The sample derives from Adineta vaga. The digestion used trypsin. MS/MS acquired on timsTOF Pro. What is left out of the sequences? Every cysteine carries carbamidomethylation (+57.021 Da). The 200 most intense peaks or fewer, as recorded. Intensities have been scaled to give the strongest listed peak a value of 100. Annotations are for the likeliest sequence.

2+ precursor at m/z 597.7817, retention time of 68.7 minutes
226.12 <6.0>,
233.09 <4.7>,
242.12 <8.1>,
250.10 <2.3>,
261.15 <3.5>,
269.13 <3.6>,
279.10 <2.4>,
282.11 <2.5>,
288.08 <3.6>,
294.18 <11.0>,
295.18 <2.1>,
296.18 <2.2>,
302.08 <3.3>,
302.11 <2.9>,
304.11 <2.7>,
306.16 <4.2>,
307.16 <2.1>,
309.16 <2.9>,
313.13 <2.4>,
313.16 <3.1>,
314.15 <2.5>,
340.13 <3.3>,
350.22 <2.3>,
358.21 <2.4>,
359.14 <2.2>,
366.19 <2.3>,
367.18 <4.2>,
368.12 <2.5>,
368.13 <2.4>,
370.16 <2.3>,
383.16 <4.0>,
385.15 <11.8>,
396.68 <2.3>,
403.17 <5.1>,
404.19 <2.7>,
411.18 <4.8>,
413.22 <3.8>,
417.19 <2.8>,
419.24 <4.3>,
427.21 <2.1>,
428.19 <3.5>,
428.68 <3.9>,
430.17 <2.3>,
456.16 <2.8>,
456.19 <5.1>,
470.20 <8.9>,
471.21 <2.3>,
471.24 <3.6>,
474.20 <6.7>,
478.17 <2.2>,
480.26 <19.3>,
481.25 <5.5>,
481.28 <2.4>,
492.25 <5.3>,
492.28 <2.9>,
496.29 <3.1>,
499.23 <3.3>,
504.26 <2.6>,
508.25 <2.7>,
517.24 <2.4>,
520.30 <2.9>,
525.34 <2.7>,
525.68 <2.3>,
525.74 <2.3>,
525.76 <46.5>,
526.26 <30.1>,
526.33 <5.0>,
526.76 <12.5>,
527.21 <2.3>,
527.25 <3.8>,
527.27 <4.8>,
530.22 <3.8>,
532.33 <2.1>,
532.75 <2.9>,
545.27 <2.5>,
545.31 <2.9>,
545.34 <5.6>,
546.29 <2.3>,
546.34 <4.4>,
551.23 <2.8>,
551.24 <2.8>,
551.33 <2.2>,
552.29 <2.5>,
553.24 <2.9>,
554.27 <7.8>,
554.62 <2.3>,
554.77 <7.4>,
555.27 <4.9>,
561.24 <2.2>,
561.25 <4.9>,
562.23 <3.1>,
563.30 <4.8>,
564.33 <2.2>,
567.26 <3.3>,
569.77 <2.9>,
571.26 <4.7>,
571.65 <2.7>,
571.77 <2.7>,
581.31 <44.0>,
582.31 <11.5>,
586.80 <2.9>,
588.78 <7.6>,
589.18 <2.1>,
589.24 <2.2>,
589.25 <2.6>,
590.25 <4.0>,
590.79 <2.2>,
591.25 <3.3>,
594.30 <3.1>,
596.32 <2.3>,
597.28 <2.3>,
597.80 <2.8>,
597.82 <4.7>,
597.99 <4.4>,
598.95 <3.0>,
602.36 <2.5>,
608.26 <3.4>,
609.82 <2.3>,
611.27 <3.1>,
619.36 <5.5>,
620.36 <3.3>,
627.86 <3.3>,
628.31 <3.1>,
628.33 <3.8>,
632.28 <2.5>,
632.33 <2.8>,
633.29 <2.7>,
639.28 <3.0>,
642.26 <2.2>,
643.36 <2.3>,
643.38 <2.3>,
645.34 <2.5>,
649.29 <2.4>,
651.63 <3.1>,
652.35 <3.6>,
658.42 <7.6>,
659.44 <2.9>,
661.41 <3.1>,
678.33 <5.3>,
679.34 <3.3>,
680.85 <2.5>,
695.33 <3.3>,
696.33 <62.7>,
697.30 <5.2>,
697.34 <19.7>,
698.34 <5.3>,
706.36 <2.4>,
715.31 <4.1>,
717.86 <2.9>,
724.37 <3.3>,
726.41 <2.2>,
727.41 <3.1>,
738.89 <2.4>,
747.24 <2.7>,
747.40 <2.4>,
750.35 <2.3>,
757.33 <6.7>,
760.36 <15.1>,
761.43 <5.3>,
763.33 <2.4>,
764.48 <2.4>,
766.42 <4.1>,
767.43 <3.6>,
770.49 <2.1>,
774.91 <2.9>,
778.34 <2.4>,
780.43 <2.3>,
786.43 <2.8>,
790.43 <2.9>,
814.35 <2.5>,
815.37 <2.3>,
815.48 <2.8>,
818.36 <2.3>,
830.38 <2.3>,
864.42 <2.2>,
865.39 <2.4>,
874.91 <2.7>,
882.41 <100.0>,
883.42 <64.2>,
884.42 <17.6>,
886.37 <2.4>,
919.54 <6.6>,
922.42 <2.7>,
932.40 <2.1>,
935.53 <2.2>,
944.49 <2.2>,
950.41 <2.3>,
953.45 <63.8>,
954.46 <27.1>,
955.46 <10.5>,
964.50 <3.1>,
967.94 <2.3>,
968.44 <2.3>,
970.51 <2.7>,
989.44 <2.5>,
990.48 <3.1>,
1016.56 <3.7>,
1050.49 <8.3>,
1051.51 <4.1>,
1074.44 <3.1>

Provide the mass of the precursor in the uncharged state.
With 1.00728 as the proton mass, (m/z − 1.00728) × 2 = 1193.549 Da.

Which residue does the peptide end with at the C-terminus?
Lysine, i.e. K.

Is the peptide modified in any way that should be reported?
No, none.

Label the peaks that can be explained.
y2 +FK 294.18, y3 +W 480.26, y4 +T 581.31, y5 +D 696.33, y6 +W 882.41, y7 +A 953.45, y8 +P 1050.49, y8^2 525.76, y9^2 +G 554.27, b3 +SGP 242.12, b4 +A 313.16, b5 +W 499.23, b7 +DT 715.31, y4-H2O 563.30, y5-H2O 678.33, y6-H2O 864.42, y6-NH3 865.39, y8-NH3^2 517.24, y9-H2O^2 545.27, b7-H2O 697.30, a5 471.24, precursor-H2O^2 588.78, internal-GPA 226.12, internal-WD 302.11, internal-PAWD 470.20, internal-AWDT 474.20, internal-PAWDT 571.26, internal-WDTW 589.24, internal-PAWDTW 757.33, internal-PAWD+i 471.21, y8^2+i 526.26, y8^2+2i 526.76, y9^2+i 554.77, y9^2+2i 555.27, y4+i 582.31, y5+i 697.34, y5+2i 698.34, y6+i 883.42, y6+2i 884.42, y7+i 954.46, y7+2i 955.46

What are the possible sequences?
SGPAWDTWFK
Estimated confidence: secure

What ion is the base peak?
m/z 882.41, ion y6, the last 6 residues (WDTWFK), charge 1+.

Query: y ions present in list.
y2, y3, y4, y5, y6, y7, y8 and y9.

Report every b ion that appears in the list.
b3, b4, b5 and b7.